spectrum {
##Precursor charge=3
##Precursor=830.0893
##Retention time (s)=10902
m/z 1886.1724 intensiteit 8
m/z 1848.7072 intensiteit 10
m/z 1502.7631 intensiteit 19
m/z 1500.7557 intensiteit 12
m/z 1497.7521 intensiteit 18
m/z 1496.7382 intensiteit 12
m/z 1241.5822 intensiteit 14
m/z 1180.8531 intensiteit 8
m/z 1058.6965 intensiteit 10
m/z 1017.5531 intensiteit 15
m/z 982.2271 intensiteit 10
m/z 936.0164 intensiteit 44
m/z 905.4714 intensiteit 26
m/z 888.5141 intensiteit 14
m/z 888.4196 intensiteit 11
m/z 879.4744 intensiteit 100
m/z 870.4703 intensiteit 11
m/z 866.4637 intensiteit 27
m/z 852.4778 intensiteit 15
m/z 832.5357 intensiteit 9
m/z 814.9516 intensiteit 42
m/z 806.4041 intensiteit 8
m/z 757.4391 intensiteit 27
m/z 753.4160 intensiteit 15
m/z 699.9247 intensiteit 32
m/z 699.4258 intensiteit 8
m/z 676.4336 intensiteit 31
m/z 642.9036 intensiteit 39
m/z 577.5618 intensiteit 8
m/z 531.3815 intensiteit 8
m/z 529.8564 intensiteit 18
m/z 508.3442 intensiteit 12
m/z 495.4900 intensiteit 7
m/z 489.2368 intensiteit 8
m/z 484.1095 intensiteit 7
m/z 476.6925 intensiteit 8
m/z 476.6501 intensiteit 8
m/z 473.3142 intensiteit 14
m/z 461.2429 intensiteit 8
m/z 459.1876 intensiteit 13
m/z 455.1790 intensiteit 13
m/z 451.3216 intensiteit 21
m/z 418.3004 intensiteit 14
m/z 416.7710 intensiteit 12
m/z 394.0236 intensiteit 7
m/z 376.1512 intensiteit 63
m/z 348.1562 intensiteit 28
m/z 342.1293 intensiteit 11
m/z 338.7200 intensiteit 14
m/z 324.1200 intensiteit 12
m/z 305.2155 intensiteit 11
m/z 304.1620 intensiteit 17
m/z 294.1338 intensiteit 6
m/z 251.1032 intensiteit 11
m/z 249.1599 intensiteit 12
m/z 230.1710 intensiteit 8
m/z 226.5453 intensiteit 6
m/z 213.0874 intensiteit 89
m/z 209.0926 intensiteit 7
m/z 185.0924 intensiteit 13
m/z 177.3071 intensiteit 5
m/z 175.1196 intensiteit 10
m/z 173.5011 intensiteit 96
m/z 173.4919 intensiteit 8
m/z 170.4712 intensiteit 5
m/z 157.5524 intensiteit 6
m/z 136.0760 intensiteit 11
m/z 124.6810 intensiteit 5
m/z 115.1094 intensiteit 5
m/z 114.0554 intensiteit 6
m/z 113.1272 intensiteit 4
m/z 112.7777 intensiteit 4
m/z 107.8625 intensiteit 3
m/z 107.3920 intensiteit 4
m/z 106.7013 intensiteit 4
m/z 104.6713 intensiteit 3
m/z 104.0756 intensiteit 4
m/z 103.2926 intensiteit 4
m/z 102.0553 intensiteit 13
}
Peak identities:
102.0553,Imm-E
114.0554,b1
136.0760,Imm-Y
305.2155,tag ion
324.1200,internal EPD-H2O
338.7200,y3++
342.1293,internal EPD
376.1512,internal PDY
416.7710,y4++
451.3216,y1
455.1790,b4
473.3142,y5++
489.2368,internal PDYI
529.8564,y6++
642.9036,y8++
676.4336,y3
699.9247,y9++
757.4391,y10++
814.9516,y11++
832.5357,y4
870.4703,y12-H2O++
879.4744,y12++
936.0164,y13++
1017.5531,y14++
1058.6965,y6
Leading candidate: (+42.01)-AEPDYIEDDNPELIRPQK(+304.21)
Confidence: 99%
Elemental formula: C103[13C]7H171N25[15N]2O38 | Theoretical neutral mass: 2487.2454 Da | Matched intensity: 46% | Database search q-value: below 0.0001 | From protein: Protein FAM107B (Fam107b, Q3TGF2) | Position in protein: 2-19 | Organism: Mus musculus | Measured neutral mass: 2487.246 Da | Order taken from the database: E2-D4, P11-E12, P16-Q17
Probably mixed in: (+304.21)-LYGDVPYIEER, 2+, precursor 829.45. Ions: y1 175.1196, y2 304.1620, b4 753.4160, y6 806.4041, b5 852.4778, y7 905.4714

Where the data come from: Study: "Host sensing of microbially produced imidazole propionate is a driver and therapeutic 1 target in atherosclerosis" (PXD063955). This one is from Mus musculus. The protease used was trypsin. MS/MS on Orbitrap Fusion, fragmentation by HCD.